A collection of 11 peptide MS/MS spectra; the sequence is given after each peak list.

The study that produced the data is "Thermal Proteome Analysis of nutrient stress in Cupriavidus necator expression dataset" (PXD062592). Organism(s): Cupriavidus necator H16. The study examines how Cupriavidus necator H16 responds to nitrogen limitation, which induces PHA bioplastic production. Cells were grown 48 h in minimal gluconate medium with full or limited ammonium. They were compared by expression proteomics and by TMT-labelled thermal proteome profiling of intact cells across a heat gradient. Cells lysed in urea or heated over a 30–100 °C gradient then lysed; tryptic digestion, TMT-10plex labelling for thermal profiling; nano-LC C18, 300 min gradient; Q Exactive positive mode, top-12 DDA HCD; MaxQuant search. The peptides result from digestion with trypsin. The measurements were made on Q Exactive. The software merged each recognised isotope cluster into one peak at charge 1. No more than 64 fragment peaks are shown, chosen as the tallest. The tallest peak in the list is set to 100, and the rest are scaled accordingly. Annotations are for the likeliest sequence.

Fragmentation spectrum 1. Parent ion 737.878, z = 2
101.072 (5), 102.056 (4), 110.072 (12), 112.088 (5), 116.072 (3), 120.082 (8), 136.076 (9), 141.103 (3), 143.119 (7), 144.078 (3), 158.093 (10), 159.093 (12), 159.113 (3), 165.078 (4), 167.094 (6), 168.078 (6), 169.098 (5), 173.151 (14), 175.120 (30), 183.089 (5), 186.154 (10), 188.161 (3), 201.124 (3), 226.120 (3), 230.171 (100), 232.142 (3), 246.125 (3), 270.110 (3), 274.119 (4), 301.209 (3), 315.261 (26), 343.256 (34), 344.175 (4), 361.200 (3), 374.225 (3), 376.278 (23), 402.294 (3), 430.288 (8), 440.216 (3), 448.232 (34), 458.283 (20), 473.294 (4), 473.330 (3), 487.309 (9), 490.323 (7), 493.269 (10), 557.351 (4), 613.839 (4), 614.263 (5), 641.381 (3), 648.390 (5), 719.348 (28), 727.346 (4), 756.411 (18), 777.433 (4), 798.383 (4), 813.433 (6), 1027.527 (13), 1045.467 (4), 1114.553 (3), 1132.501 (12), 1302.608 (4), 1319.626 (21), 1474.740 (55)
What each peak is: 175.120 y1 +R; 361.200 y2 +W; 448.232 y3 +S; 719.348 y6 +GVD; 1045.467 y10; 1132.501 y11 +S; 343.256 b1 +[TMT6plex]-L; 430.288 b2 +S; 487.309 b3 +G; 641.381 b5 +PG; 756.411 b6 +D; 813.433 b7 +G; 1027.527 b9 +VD; 1114.553 b10 +S; 158.093 y1-NH3; 344.175 y2-NH3; 315.261 a1; 402.294 a2; 270.110 internal PGD; 112.088 immonium R-NH3; 159.093 immonium W; 230.171 whole tag
What it could be:
* [TMT6plex]-LSGPGDGVDSWR (prob. 0.99)

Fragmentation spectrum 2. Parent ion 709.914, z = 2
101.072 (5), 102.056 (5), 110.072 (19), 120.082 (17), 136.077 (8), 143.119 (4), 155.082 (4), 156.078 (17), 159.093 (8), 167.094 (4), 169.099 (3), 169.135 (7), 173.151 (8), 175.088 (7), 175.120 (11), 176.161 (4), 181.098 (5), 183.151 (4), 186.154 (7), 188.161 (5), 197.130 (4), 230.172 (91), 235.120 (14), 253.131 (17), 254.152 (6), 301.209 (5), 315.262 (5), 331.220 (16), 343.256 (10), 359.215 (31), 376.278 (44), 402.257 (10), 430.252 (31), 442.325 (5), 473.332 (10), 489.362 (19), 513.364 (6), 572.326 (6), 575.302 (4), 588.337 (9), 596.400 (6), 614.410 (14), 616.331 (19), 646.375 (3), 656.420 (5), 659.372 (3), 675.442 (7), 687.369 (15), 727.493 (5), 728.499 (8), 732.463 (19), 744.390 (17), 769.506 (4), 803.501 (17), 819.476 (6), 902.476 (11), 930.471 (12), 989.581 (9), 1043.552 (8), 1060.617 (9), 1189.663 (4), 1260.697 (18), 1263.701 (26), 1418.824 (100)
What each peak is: 376.278 y1 +K[TMT6plex]; 489.362 y2 +L; 675.442 y3 +W; 732.463 y4 +G; 803.501 y5 +A; 402.257 y5++; 989.581 y6 +W; 1060.617 y7 +A; 359.215 b1 +[TMT6plex]-E; 430.252 b2 +A; 616.331 b3 +W; 687.369 b4 +A; 744.390 b5 +G; 930.471 b6 +W; 1043.552 b7 +L; 331.220 a1; 588.337 a3; 659.372 a4; 902.476 a6; 1418.824 prec; 102.056 immonium E; 159.093 immonium W; 230.172 whole tag
What it could be:
* [TMT6plex]-EAWAGWLK[TMT6plex] (prob. 0.99)

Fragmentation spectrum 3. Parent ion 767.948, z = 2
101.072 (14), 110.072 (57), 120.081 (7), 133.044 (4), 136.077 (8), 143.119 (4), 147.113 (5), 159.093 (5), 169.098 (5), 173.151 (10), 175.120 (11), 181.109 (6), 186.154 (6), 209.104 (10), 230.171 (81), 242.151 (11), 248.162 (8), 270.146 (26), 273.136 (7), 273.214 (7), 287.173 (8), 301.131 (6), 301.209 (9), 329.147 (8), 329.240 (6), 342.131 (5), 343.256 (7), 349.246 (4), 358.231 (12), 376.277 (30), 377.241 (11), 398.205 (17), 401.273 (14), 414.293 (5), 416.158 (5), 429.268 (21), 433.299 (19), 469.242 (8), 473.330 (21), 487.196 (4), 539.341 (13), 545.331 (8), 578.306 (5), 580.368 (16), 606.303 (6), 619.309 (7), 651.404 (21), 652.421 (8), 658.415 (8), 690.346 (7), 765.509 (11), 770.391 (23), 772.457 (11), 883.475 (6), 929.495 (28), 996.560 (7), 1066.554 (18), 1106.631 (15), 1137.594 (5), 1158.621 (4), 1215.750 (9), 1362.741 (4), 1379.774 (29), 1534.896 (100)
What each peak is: 376.277 y1 +K[TMT6plex]; 539.341 y2 +Y; 652.421 y3 +L; 765.509 y4 +I; 1106.631 y7 +PED; 301.209 b1 +[TMT6plex]-A; 358.231 b2 +G; 429.268 b3 +A; 770.391 b6 +PED; 883.475 b7 +I; 996.560 b8 +L; 273.214 a1; 401.273 a3; 1534.896 prec; 342.131 internal PED; 136.077 immonium Y; 230.171 whole tag
What it could be:
* [TMT6plex]-AGAPEDILYK[TMT6plex] (prob. 0.99)

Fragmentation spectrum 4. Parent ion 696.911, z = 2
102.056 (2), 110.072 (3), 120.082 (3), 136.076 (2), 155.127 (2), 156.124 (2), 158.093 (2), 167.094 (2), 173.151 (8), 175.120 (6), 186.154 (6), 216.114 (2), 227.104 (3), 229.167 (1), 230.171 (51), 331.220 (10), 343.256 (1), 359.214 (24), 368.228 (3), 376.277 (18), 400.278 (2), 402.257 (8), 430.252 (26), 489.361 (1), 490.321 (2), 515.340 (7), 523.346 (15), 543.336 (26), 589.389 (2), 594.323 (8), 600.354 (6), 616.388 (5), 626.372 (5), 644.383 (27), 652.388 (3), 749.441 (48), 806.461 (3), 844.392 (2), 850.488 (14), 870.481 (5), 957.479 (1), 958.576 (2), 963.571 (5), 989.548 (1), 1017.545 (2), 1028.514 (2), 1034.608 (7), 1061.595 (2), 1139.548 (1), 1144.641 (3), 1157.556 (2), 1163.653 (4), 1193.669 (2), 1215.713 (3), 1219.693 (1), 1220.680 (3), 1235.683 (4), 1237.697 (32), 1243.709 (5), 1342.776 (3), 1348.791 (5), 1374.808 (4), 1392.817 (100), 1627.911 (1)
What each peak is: 376.277 y1 +K[TMT6plex]; 523.346 y2 +F; 652.388 y3 +E; 749.441 y4 +P; 850.488 y5 +T; 963.571 y6 +L; 1034.608 y7 +A; 359.214 b1 +[TMT6plex]-E; 430.252 b2 +A; 543.336 b3 +L; 644.383 b4 +T; 870.481 b6 +PE; 1017.545 b7 +F; 626.372 b4-H2O; 331.220 a1; 402.257 a2; 515.340 a3; 616.388 a4; 989.548 a7; 1392.817 prec; 227.104 internal PE; 102.056 immonium E; 120.082 immonium F; 230.171 whole tag
What it could be:
* [TMT6plex]-EALTPEFK[TMT6plex] (prob. 0.99)

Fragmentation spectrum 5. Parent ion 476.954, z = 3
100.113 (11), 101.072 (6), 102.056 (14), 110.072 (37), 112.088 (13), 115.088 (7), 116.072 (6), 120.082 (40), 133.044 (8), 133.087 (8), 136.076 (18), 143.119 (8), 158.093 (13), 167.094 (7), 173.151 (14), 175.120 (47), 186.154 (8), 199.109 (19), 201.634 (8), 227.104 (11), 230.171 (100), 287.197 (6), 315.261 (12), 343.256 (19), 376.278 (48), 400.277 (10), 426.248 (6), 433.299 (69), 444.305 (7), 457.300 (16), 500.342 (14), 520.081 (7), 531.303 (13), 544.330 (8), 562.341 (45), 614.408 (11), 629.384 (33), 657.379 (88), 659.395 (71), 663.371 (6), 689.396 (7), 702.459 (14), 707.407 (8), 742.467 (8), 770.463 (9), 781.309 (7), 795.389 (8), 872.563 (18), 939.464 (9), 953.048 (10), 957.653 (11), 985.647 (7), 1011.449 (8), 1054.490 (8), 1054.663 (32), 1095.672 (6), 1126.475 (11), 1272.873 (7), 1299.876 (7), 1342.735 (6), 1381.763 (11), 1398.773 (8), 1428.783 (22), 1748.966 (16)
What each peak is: 376.278 y1 +K[TMT6plex]; 433.299 y2 +G; 562.341 y3 +E; 659.395 y4 +P; 343.256 b1 +[TMT6plex]-L; 400.277 b2 +G; 457.300 b3 +G; 657.379 b5 +AE; 770.463 b6 +L; 544.330 y3-H2O; 315.261 a1; 629.384 a5; 742.467 a6; 102.056 immonium E; 230.171 whole tag
What it could be:
* [TMT6plex]-LGGAELPEGK[TMT6plex] (prob. 0.99)

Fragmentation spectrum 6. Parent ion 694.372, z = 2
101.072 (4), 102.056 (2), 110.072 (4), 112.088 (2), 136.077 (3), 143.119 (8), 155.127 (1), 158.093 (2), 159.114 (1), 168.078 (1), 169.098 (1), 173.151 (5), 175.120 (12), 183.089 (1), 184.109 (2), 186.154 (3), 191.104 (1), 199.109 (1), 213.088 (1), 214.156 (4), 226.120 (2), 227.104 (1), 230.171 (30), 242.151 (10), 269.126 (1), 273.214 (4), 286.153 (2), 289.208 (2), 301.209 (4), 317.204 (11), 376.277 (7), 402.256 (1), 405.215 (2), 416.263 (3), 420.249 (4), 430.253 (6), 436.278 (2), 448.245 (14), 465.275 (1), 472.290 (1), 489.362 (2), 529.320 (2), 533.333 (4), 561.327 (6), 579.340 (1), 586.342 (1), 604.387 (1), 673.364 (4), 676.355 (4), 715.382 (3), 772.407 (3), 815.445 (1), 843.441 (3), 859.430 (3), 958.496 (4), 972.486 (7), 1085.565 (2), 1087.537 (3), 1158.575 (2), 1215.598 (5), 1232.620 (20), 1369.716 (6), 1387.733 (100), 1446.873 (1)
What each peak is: 175.120 y1 +R; 416.263 y3 +LQ; 673.364 y6 +GAE; 859.430 y8 +GE; 958.496 y9 +V; 1087.537 y10 +E; 301.209 b1 +[TMT6plex]-A; 430.253 b2 +E; 529.320 b3 +V; 586.342 b4 +G; 715.382 b5 +E; 772.407 b6 +G; 843.441 b7 +A; 972.486 b8 +E; 1085.565 b9 +L; 158.093 y1-NH3; 286.153 y2-NH3; 273.214 a1; 402.256 a2; 815.445 a7; 1387.733 prec; 101.072 immonium Q; 102.056 immonium E; 112.088 immonium R-NH3; 230.171 whole tag
What it could be:
* [TMT6plex]-AEVGEGAELQR (prob. 0.99)

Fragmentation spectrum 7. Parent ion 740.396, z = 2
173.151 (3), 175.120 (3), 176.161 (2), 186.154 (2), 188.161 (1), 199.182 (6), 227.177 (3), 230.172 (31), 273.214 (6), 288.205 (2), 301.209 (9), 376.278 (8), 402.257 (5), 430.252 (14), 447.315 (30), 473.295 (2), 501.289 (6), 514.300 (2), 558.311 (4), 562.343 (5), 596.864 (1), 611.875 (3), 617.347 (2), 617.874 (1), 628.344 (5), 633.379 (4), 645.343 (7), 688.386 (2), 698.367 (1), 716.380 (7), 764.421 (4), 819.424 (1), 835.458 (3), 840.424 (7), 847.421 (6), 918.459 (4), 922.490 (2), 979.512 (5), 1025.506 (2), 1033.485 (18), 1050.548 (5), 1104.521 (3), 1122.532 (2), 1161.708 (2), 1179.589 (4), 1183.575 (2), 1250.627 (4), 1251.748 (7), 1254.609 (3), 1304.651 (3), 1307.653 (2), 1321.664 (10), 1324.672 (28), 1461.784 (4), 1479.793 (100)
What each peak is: 376.278 y1 +K[TMT6plex]; 447.315 y2 +A; 562.343 y3 +D; 633.379 y4 +A; 764.421 y5 +M; 835.458 y6 +A; 922.490 y7 +S; 979.512 y8 +G; 1050.548 y9 +A; 1179.589 y10 +E; 301.209 b1 +[TMT6plex]-A; 430.252 b2 +E; 501.289 b3 +A; 558.311 b4 +G; 645.343 b5 +S; 716.380 b6 +A; 847.421 b7 +M; 918.459 b8 +A; 1033.485 b9 +D; 1104.521 b10 +A; 698.367 b6-H2O; 273.214 a1; 402.257 a2; 473.295 a3; 617.347 a5; 688.386 a6; 819.424 a7; 1479.793 prec; 230.172 whole tag
What it could be:
* [TMT6plex]-AEAGSAMADAK[TMT6plex] (prob. 0.99)

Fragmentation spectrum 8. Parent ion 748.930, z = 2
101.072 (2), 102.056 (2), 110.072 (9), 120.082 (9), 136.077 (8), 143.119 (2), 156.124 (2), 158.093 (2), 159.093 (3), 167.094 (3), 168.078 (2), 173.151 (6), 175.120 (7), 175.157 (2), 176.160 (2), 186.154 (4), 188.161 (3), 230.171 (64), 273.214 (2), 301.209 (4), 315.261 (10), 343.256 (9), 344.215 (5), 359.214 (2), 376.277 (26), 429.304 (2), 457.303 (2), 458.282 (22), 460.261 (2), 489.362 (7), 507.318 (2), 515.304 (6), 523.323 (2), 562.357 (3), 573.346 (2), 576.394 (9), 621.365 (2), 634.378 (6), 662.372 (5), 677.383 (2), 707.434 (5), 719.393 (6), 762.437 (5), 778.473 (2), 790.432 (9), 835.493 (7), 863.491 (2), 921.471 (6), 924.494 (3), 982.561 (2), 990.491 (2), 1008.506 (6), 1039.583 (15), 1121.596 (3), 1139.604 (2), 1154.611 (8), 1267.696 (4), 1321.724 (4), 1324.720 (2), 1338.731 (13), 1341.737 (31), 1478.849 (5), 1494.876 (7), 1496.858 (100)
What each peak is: 376.277 y1 +K[TMT6plex]; 489.362 y2 +L; 576.394 y3 +S; 707.434 y4 +M; 778.473 y5 +A; 835.493 y6 +G; 982.561 y7 +F; 1039.583 y8 +G; 1154.611 y9 +D; 343.256 b1 +[TMT6plex]-I; 458.282 b2 +D; 515.304 b3 +G; 662.372 b4 +F; 719.393 b5 +G; 790.432 b6 +A; 921.471 b7 +M; 1008.506 b8 +S; 1121.596 b9 +L; 990.491 b8-H2O; 315.261 a1; 634.378 a4; 762.437 a6; 1496.858 prec; 120.082 immonium F; 230.171 whole tag
What it could be:
* [TMT6plex]-IDGFGAMSLK[TMT6plex] (prob. 0.99)

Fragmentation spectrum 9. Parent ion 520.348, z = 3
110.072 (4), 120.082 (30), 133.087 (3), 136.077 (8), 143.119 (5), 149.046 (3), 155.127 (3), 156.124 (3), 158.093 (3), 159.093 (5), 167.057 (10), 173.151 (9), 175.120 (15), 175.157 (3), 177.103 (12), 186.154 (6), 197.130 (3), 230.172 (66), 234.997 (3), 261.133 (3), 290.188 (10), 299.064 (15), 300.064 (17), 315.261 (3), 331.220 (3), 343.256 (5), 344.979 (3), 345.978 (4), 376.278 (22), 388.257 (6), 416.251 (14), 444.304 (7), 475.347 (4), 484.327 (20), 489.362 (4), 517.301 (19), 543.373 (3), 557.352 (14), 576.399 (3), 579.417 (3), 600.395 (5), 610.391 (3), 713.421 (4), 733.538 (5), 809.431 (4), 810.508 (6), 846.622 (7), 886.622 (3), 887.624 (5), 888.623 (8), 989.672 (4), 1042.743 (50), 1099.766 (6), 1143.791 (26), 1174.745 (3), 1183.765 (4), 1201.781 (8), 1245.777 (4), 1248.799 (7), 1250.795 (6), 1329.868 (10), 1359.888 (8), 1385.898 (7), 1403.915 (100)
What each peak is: 376.278 y1 +K[TMT6plex]; 733.538 y2 +K[TMT6plex]; 846.622 y3 +I; 1042.743 y5 +PV; 1143.791 y6 +T; 416.251 b1 +[TMT6plex]-W; 517.301 b2 +T; 713.421 b4 +PV; 1183.765 b6 +IK[TMT6plex]; 388.257 a1; 159.093 immonium W; 230.172 whole tag
What it could be:
* [TMT6plex]-WTPVIK[TMT6plex]K[TMT6plex] (prob. 0.98)

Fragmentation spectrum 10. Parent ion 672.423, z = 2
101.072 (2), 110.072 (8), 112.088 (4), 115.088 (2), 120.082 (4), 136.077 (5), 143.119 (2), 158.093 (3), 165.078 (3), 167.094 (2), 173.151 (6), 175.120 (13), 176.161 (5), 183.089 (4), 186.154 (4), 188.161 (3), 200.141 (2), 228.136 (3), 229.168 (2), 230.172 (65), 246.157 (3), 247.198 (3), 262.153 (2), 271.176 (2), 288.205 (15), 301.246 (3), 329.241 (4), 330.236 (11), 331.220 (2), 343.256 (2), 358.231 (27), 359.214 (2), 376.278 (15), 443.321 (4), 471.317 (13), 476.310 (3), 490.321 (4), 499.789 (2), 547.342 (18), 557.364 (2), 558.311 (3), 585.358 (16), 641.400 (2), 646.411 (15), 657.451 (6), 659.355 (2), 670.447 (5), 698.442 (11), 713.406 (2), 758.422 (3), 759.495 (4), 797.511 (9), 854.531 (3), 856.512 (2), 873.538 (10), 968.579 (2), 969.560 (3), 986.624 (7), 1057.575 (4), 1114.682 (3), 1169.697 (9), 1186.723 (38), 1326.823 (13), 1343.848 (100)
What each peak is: 376.278 y1 +K[TMT6plex]; 490.321 y2 +N; 547.342 y3 +G; 646.411 y4 +V; 759.495 y5 +I; 873.538 y6 +N; 986.624 y7 +I; 358.231 b1 +[TMT6plex]-Q; 471.317 b2 +I; 585.358 b3 +N; 698.442 b4 +I; 797.511 b5 +V; 854.531 b6 +G; 968.579 b7 +N; 856.512 y6-NH3; 330.236 a1; 443.321 a2; 557.364 a3; 670.447 a4; 1343.848 prec; 101.072 immonium Q; 230.172 whole tag
What it could be:
* [TMT6plex]-QINIVGNK[TMT6plex] (prob. 0.99)

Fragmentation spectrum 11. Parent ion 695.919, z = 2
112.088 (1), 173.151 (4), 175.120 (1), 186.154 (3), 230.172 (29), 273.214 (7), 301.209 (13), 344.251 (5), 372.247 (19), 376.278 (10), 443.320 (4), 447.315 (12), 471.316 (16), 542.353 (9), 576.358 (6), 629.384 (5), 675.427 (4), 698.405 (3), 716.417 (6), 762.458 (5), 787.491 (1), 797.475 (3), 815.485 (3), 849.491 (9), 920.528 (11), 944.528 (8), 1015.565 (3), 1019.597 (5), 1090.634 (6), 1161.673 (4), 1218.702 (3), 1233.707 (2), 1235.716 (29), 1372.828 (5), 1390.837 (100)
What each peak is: 376.278 y1 +K[TMT6plex]; 447.315 y2 +A; 576.358 y3 +E; 675.427 y4 +V; 762.458 y5 +S; 849.491 y6 +S; 920.528 y7 +A; 1019.597 y8 +V; 1090.634 y9 +A; 301.209 b1 +[TMT6plex]-A; 372.247 b2 +A; 471.316 b3 +V; 542.353 b4 +A; 629.384 b5 +S; 716.417 b6 +S; 815.485 b7 +V; 944.528 b8 +E; 1015.565 b9 +A; 698.405 b6-H2O; 797.475 b7-H2O; 273.214 a1; 344.251 a2; 443.320 a3; 787.491 a7; 1390.837 prec; 230.172 whole tag
What it could be:
* [TMT6plex]-AAVASSVEAK[TMT6plex] (prob. 0.99)